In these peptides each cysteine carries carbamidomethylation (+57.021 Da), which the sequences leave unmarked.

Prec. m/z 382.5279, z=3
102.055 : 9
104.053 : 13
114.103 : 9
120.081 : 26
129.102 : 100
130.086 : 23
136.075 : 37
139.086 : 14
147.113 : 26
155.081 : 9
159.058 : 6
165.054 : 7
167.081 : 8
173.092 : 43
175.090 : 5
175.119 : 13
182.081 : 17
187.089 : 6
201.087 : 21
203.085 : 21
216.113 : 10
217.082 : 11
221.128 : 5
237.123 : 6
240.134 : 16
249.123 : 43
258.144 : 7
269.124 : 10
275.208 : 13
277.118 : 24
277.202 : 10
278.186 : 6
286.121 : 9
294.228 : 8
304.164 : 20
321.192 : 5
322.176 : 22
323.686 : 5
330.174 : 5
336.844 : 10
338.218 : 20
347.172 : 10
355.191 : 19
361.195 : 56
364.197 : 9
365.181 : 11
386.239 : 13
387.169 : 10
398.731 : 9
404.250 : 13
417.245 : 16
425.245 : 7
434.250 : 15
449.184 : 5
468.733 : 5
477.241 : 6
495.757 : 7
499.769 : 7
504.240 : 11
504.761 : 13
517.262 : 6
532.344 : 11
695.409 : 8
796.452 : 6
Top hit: M[Oxidation]MATYKEKK
Chance of being right: 95%
Other contenders: -
Mods: oxidation on M1; Formula: C49H84N12O15S2; Calculated monoisotopic mass: 1144.5621 Da; Share of listed intensity explained: 40%; Organism: Homo sapiens; Order not fixed by the main ion series: none
Marked peaks: 147.113: y1 +K, 275.208: y2 +K, 404.250: y3 +E, 532.344: y4 +K, 695.409: y5 +Y, 796.452: y6 +T, 398.731: y6++, 434.250: y7++ +A, 499.769: y8++ +M, 129.102: y1-H2O, 130.086: y1-NH3, 386.239: y3-H2O, 425.245: y7-H2O++, 286.121: b3-CH4SO, 387.169: b4-CH4SO, 361.195: precursor-CH4SO+++, 102.055: imm E, 104.053: imm M, 136.075: imm Y

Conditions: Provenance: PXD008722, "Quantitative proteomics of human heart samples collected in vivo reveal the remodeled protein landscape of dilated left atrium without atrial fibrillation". Sample species: Homo sapiens. Experimental condition: material: right atrium biopsy; clinical group: mitral valve regurgitation; fraction: 4. Proteins were subjected to digestion with trypsin. Instrument used: Q Exactive. Fragmentation used: HCD.